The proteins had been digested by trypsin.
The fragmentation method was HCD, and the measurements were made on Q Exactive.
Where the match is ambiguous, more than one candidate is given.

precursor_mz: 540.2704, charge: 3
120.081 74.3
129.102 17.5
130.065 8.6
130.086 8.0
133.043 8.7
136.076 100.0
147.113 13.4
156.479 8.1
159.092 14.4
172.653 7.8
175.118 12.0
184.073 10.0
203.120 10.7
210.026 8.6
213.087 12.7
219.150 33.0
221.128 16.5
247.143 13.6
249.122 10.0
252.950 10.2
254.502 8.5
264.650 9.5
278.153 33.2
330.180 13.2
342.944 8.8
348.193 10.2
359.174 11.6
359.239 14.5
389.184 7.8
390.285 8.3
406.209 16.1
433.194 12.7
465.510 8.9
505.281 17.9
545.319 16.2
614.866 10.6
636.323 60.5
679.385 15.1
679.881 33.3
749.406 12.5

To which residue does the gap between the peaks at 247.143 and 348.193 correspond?
Gap: 101.050 | Match: threonine (T) | Residue mass: 101.048

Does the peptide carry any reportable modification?
No, there is none to report.

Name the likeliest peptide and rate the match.
  FVTFPDYLMVQMK (0.99)

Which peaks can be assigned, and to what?
136.08 = Y immonium; 120.08 = F immonium; 636.32 = y5; 278.15 = y2; 219.15 = a2; 505.28 = y4; 129.10 = y1-H2O; 221.13 = internal TF-CO; 406.21 = y3; 247.14 = b2; 147.11 = y1; 330.18 = b3-H2O; 213.09 = internal PD; 749.41 = y6; 359.17 = internal MVQ; 348.19 = b3; 249.12 = internal TF; 130.09 = y1-NH3; 389.18 = y3-NH3